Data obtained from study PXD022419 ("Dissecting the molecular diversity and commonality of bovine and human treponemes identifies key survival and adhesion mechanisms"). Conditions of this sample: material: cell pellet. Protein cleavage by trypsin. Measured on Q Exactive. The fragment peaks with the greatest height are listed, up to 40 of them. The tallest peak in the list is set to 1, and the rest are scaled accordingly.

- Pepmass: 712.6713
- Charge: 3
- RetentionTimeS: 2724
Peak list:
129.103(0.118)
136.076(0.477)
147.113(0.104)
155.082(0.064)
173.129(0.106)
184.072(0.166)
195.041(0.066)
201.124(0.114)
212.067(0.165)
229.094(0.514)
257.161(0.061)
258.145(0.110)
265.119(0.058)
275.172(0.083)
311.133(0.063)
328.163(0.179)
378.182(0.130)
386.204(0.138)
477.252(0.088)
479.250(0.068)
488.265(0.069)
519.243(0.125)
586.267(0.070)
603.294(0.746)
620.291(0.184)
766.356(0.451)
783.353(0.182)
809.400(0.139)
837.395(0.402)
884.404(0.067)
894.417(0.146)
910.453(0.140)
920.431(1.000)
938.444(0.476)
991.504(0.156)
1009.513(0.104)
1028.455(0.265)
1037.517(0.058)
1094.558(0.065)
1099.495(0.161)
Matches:
1. RTVMDYATVAGSTYTDEQK (99%)
Elemental formula: C90H142N24O34S | Calculated mass: 2134.9841 Da | Precursor error: +3.7 ppm | Intensity explained: 76% | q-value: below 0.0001 | Protein match: Flagellar filament outer layer protein (HMPREF9195_02104, A0AA87TE87) | Neutral mass: 2134.992 Da | Order not shown by the fragments: R1-M4, G11-S12, D16-E17
Peak identities:
| m/z | ion |
|---|---|
| 129.103 | y1-H2O+ |
| 136.076 | immonium Y |
| 147.113 | y1+ |
| 173.129 | TV-CO internal |
| 201.124 | TV internal |
| 257.161 | y2-H2O+ |
| 258.145 | y2-NH3+ |
| 265.119 | TY internal |
| 275.172 | y2+ |
| 386.204 | y3-H2O+ |
| 488.265 | b4+ |
| 519.243 | y4+ |
| 586.267 | b5-NH3+ |
| 603.294 | b5+ |
| 620.291 | y5+ |
| 766.356 | b6+ |
| 783.353 | y6+ |
| 809.400 | a7+ |
| 837.395 | b7+ |
| 884.404 | y7+ |
| 910.453 | a8+ |
| 920.431 | b8-H2O+ |
| 938.444 | b8+ |
| 1009.513 | a9+ |
| 1028.455 | y9+ |
| 1037.517 | b9+ |
| 1099.495 | y10+ |